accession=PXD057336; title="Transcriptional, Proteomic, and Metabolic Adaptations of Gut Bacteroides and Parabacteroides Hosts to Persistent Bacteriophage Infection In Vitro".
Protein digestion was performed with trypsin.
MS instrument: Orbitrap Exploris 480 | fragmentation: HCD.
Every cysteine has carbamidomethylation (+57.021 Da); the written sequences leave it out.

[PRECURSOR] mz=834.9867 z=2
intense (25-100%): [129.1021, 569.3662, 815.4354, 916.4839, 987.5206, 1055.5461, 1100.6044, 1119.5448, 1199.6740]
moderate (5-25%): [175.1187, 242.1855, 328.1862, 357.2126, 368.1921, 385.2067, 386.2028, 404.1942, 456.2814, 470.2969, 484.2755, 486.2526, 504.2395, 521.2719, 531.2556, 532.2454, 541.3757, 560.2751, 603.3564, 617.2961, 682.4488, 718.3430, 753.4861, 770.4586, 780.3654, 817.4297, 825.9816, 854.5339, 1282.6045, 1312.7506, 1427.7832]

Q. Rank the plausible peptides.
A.
#1 LKDLVIATPDVGGSKR (confidence 0.98)

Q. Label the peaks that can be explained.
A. 175.1187 -> y1; 242.1855 -> b2; 328.1862 -> int. DLV; 357.2126 -> b3; 456.2814 -> int. KDLV; 470.2969 -> b4; 569.3662 -> b5; 603.3564 -> y6; 682.4488 -> b6; 753.4861 -> b7; 815.4354 -> y8; 825.9816 -> p-H2O(2+); 854.5339 -> b8; 916.4839 -> y9; 987.5206 -> y10; 1100.6044 -> y11; 1199.6740 -> y12; 1312.7506 -> y13; 1427.7832 -> y14
Probable second peptide in the scan: LGNTYPEITQM[+15.9949]QTR/2 at m/z 834.41, with 386.2028 -> b4; 780.3654 -> y6; 1119.5448 -> y9; 1282.6045 -> y10